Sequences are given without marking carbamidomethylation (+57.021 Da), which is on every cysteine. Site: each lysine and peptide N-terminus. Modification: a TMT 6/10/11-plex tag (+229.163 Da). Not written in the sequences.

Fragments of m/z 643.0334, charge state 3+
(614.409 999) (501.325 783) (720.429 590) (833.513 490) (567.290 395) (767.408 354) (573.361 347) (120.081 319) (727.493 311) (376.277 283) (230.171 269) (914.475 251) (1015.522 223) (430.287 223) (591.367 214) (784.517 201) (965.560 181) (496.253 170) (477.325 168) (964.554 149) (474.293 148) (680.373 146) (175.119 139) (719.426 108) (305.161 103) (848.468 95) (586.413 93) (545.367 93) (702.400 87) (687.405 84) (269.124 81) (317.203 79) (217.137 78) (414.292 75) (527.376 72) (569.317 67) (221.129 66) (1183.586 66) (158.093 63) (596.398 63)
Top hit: SLALLGQTFSLASSFR
Confidence: 99%
Modifications: only the fixed ones
Calculated monoisotopic mass: 1926.0778 Da
Precursor error: +0.3 ppm
Intensity explained: 60%
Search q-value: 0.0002
Taxon: Homo sapiens
Residues the ladder does not order: S13-F15
Peak labels:
175.119  y1 +R
496.253  y4 +SSF
567.290  y5 +A
680.373  y6 +L
767.408  y7 +S
914.475  y8 +F
1015.522  y9 +T
317.203  b1 +S
430.287  b2 +L
501.325  b3 +A
614.409  b4 +L
727.493  b5 +L
784.517  b6 +G
158.093  y1-NH3
305.161  y2-NH3
1183.586  y11-NH3
596.398  b4-H2O
586.413  a4
120.081  immonium F
230.171  intact tag

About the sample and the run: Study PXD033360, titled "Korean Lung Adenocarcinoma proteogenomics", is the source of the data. Organism(s): Homo sapiens. Sample details: material: lung tissue; clinical group: never-smoker lung adenocarcinoma without EGFR or ALK alteration; extract: tryptic peptides, high-pH reversed-phase fraction, global proteome; fraction: 10. The proteins were cleaved with trypsin. Spectra were acquired by HCD fragmentation; the instrument was Q Exactive.